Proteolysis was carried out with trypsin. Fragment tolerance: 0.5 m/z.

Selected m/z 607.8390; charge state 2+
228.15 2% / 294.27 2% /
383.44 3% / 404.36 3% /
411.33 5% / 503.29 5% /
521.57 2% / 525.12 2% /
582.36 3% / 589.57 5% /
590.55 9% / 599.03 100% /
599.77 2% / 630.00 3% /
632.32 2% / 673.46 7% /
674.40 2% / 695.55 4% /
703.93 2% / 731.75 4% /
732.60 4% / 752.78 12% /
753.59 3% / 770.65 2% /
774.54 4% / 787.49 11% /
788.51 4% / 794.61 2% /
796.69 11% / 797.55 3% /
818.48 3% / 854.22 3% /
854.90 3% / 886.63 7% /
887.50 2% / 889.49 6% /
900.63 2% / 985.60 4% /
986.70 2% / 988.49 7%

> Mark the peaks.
{"404.36": "y(4)+", "503.29": "y(5)+", "673.46": "y(7)+", "787.49": "y(8)+", "886.63": "y(9)+", "985.60": "y(10)+", "411.33": "b(4)-NH3+", "582.36": "b(6)-NH3+", "695.55": "b(7)-NH3+", "794.61": "b(8)-NH3+", "599.03": "parent-H2O++", "674.40": "y(7)+ M+1", "788.51": "y(8)+ M+1", "887.50": "y(9)+ M+1", "986.70": "y(10)+ M+1"}

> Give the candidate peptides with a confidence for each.
QTVVNGLVADAK
Confidence: 99%

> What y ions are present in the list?
y4, y5, y7, y8, y9 and y10.